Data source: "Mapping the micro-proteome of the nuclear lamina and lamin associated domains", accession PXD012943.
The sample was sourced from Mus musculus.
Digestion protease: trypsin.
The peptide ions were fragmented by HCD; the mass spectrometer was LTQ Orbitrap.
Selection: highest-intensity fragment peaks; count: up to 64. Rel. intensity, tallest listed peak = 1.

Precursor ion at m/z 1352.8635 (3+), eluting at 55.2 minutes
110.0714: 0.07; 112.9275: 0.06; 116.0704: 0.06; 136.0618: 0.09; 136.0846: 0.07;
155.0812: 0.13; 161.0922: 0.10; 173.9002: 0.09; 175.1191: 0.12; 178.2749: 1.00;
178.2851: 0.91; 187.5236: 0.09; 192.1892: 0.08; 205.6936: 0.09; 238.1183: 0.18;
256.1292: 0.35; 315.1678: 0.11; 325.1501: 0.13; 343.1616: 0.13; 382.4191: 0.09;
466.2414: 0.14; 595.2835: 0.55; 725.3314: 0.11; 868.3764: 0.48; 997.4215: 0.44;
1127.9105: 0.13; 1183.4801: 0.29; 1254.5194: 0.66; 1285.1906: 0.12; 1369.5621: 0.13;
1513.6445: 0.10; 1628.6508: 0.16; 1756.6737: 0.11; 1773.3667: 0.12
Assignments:
- 175.1191: y1+ +R
- 466.2414: y3+ +QY
- 595.2835: y4+ +E
- 868.3764: y7+ +GTD
- 997.4215: y8+ +E
- 1183.4801: y10+ +GE
- 1254.5194: y11+ +A
- 1369.5621: y12+ +D
- 1756.6737: y15+ +EEE
- 343.1616: b4+
- 1513.6445: b16+
- 325.1501: b4-H2O+
- 161.0922: a2+
- 315.1678: a4+
- 155.0812: int(PG)
- 238.1183: int(PGT-H2O)
- 256.1292: int(PGT)
- 110.0714: imm H
Call: TSPGTSSAYTSDSPSSYHNEEDEEEDAGEEGTDEQYR
How sure: 90%
Precursor mass error: -0.2 ppm
Protein: Nucleus accumbens-associated protein 1 (Nacc1, Q7TSZ8)
Residues: 248-284
Neutral mass: 4055.569 Da